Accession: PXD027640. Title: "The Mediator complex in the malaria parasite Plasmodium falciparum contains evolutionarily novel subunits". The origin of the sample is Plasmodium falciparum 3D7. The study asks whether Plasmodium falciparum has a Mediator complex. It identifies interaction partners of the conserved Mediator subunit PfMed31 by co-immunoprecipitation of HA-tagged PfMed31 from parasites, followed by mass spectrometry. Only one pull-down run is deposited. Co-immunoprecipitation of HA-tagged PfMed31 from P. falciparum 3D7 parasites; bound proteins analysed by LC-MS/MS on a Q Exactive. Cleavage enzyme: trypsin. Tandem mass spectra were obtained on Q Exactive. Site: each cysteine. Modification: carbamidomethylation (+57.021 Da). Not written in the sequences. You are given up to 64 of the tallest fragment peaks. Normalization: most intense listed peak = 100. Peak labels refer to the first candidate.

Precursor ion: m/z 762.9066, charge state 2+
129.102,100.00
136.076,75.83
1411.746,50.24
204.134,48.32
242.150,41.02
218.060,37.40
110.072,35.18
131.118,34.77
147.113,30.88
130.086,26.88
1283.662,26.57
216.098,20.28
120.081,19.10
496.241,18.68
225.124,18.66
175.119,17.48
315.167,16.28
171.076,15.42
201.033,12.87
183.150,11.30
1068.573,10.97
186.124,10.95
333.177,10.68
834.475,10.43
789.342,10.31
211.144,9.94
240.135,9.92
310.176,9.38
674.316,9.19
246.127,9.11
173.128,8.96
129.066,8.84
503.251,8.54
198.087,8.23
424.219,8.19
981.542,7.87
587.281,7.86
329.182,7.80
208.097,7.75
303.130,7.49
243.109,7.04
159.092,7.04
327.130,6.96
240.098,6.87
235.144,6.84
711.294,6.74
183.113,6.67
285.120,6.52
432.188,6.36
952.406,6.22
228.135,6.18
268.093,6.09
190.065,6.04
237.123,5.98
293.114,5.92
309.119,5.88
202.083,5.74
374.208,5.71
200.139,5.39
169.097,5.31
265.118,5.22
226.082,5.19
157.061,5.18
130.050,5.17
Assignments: 129.10 [y1-18], 136.08 [immonium Y], 204.13 [y2], 242.15 [b2], 147.11 [y1], 130.09 [y1-17], 1283.66 [y11], 216.10 [int(QS)], 120.08 [immonium F], 496.24 [y4], 225.12 [b2-17], 315.17 [y3-18], 183.15 [int(PI-28)], 1068.57 [y9], 186.12 [y2-18], 333.18 [y3], 834.48 [y7], 211.14 [int(PI)], 674.32 [b6-17], 503.25 [int(PIYE)], 198.09 [int(QS-18)], 981.54 [y8], 329.18 [b3], 303.13 [int(SQS)], 285.12 [int(SQS-18)], 293.11 [int(YE)], 374.21 [int(PIY)], 265.12 [int(YE-28)]
Interpretation: IQSQSFKPIYEGK (high)
PTMs: none
Error: +0.2 ppm
Share of listed intensity explained: 59%
Cleavages seen: 9 of 12
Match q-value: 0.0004
Species: Plasmodium falciparum
Observed mass: 1523.799 Da
Residues whose order the peaks leave open: I1-Q2, K7-I9